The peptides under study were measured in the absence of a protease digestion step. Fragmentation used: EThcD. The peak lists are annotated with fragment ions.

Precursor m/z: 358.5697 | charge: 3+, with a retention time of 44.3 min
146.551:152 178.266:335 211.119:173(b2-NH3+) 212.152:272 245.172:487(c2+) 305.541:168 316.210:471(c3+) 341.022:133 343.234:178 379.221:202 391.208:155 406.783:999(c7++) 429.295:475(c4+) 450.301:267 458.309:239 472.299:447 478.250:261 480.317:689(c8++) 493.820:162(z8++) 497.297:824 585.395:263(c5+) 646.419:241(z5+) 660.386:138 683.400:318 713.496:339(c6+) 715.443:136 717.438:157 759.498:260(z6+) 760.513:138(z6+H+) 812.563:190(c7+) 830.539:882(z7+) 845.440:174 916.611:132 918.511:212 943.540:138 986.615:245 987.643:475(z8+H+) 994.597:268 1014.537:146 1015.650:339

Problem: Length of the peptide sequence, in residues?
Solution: 9 residues long.

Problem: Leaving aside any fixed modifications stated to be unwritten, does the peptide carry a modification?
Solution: No, none.

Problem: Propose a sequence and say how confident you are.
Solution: ARALRKVFL, probability 99%

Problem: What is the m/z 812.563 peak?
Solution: The m/z 812.563 peak is c7+, meaning the first 7 residues (ARALRKV), charge 1+.

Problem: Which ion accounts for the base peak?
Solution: m/z 406.783 is due to c7++, that is, the first 7 residues (ARALRKV), charge 2+.

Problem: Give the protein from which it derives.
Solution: Pescadillo homolog (PES1, O00541), residues 175 to 183.

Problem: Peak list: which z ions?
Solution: z5, z6, z7 and z8.